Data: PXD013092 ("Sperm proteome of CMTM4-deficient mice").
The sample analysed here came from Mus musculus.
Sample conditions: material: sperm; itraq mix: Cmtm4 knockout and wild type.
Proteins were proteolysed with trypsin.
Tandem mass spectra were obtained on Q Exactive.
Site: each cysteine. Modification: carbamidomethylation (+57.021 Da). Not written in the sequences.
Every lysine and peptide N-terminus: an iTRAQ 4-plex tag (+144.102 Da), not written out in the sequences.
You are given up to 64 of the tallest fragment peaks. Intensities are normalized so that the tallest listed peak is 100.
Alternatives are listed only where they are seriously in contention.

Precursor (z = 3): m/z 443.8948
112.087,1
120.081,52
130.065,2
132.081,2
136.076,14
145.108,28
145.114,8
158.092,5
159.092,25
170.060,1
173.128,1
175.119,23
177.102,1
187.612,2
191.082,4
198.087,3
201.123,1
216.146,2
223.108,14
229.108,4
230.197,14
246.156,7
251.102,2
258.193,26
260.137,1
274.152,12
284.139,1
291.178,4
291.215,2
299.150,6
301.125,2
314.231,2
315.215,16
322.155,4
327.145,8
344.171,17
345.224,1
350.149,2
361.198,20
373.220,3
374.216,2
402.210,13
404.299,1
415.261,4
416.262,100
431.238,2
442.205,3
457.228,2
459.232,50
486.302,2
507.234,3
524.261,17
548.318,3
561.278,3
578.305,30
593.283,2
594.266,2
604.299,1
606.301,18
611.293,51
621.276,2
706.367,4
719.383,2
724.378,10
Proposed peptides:
  EQGFLSYWR	0.99
Modifications: only the fixed ones; Chemical formula: C60[13C]3H88N15[15N]O16; Theoretical neutral mass: 1328.6635 Da; Explained intensity: 65%; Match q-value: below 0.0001; Source protein: ADP/ATP translocase 4 (Slc25a31, Q3V132); Taxon: Mus musculus; Order not fixed by the main ion series: none
Annotation: 112.087 [imm R-NH3]; 120.081 [imm F]; 136.076 [imm Y]; 145.108 [intact tag]; 158.092 [y1-NH3]; 159.092 [imm W]; 173.128 [int LS-CO]; 175.119 [y1]; 201.123 [int LS]; 223.108 [int SY-CO]; 246.156 [a1]; 251.102 [int SY]; 274.152 [b1]; 322.155 [int YW-CO]; 344.171 [y2-NH3]; 350.149 [int YW]; 361.198 [y2]; 374.216 [a2]; 402.210 [b2]; 431.238 [a3]; 442.205 [b3-NH3]; 459.232 [b3]; 507.234 [y3-NH3]; 524.261 [y3]; 578.305 [a4]; 593.283 [y4-H2O]; 594.266 [y4-NH3]; 606.301 [b4]; 611.293 [y4]; 706.367 [y5-H2O]; 719.383 [b5]; 724.378 [y5]